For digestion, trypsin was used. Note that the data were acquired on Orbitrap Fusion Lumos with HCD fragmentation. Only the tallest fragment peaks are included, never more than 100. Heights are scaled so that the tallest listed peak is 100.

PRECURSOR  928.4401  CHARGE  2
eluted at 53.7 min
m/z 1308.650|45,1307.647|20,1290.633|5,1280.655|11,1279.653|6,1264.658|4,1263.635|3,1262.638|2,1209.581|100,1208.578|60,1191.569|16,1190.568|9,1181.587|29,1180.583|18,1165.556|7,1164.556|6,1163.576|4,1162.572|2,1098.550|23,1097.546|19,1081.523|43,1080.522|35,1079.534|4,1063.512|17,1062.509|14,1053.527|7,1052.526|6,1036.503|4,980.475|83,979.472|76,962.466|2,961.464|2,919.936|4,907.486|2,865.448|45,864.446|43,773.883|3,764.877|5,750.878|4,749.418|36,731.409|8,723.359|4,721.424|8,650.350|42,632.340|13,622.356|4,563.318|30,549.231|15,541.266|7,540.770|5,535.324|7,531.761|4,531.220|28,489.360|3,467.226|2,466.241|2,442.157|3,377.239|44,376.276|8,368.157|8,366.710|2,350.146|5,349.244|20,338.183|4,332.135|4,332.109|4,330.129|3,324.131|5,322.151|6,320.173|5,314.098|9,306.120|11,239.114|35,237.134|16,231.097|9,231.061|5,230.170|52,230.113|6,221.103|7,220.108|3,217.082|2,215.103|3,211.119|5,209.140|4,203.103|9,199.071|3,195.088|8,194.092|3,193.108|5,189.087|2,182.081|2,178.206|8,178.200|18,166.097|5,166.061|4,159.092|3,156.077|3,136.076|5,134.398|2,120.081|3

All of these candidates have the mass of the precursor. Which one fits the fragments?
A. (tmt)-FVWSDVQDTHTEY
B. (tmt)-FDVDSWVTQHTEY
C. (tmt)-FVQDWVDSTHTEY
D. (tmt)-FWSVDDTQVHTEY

D, namely (tmt)-FWSVDDTQVHTEY. b and y ions that find a matching peak: 6 for A, 5 for B, 4 for C and 11 for D.

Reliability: 99%
Peak labels: imm. F at 120.081, imm. Y at 136.076, imm. W at 159.092, y1 at 182.081, whole tag at 230.170, internal DDT-H2O at 314.098, internal VHT-H2O at 320.173, internal VDD at 330.129, internal DDT at 332.109, internal VHT at 338.183, a1 at 349.244, internal HTE-H2O at 350.146, internal HTE at 368.157, b1 at 377.239, internal TQVH at 466.241, internal VHTE at 467.226, y4-H2O at 531.220, a2 at 535.324, y4 at 549.231, b2 at 563.318, a3 at 622.356, b3-H2O at 632.340, b3 at 650.350, a4 at 721.424, b4-H2O at 731.409, b4 at 749.418, b5 at 864.446, b5 13C at 865.448, b6-H2O at 961.464, b6-H2O 13C at 962.466, b6 at 979.472, b6 13C at 980.475, a7 at 1052.526, a7 13C at 1053.527, b7-H2O at 1062.509, b7-H2O 13C at 1063.512, b7 at 1080.522, b7 13C at 1081.523, a8 at 1180.583, b8-H2O at 1190.568, b8 at 1208.578, a9 at 1279.653, b9 at 1307.647